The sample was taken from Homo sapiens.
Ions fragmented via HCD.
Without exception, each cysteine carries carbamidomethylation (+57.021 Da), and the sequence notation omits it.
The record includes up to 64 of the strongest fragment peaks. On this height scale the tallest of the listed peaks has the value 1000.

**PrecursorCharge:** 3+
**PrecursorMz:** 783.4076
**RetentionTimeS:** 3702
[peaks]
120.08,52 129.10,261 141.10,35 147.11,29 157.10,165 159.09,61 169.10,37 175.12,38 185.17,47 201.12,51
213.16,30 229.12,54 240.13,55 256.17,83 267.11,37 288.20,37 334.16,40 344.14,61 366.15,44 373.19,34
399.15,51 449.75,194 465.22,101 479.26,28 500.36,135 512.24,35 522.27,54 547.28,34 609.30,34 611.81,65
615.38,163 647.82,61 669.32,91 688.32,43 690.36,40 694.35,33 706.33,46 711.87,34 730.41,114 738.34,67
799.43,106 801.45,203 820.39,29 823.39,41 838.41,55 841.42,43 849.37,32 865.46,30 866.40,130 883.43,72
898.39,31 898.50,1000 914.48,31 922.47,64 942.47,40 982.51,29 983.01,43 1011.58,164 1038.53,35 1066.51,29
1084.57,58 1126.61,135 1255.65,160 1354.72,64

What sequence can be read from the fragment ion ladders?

The 3+ precursor at m/z 783.4076 corresponds to a neutral mass of 2347.201 Da.

The y series is read from the C-terminus and starts from water plus a proton (19.018):
y? 500.36: +481.34 = an open gap
y? 615.38: +115.02 = D
y? 730.41: +115.03 = D
y? 801.45: +71.04 = A
y? 898.50: +97.05 = P
y? 1011.58: +113.08 = L/I
y? 1126.61: +115.03 = D
y? 1255.65: +129.04 = E
y? 1354.72: +99.07 = V
Final y -> MH+: 993.49 = an open gap

With a proton (1.007) as the starting point, the b ladder from the N-terminus reads:
b? 157.10: +156.09 = possibly R, or G + V (order not shown)
b? 256.17: +99.07 = V
b? 522.27: +266.10 = possibly E + H (order not shown)
b? 609.30: +87.03 = S
b? 738.34: +129.04 = E
b? 866.40: +128.06 = Q

Between the cleavages of b 866.40 and y 1354.72, by the precursor mass: 128.10 = K

The steps fix {156.09}V{266.10}SEQKVEDLPADD{481.34}, where a mass stands for residues that they leave open. L stands for leucine or isoleucine, which have the same mass.

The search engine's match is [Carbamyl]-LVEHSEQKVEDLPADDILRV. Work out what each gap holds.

156.09 = [Carbamyl]-L (calculated 156.090)
266.10 = EH (calculated 266.102)
481.34 = ILRV (calculated 481.338)
Whole peptide: calculated 2347.202 Da, measured 2347.201.

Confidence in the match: secure, 99%
What each peak is: 898.50 is y8 | 129.10 is a1 | 801.45 is y7 | 449.75 is y8++ | 157.10 is b1 | 1011.58 is y9 | 615.38 is y5 | 1255.65 is y11 | 500.36 is y4 | 1126.61 is y10 | 866.40 is b7 | 730.41 is y6 | 669.32 is b11++ | 256.17 is b2 | 738.34 is b6 | 611.81 is b10++ | 1354.72 is y12 | 344.14 is int(VED) | 838.41 is a7 | 229.12 is int(VE) | 522.27 is b4 | 399.15 is int(PADD) | 201.12 is int(VE-CO) | 983.01 is y17++ iso1 | 169.10 is int(PA) | 267.11 is int(EH) | 1038.53 is y18-NH3++ | 141.10 is int(PA-CO) | 512.24 is int(PADDI) | 547.28 is b9++ | 609.30 is b5 | 849.37 is b7-NH3 | 982.51 is y17++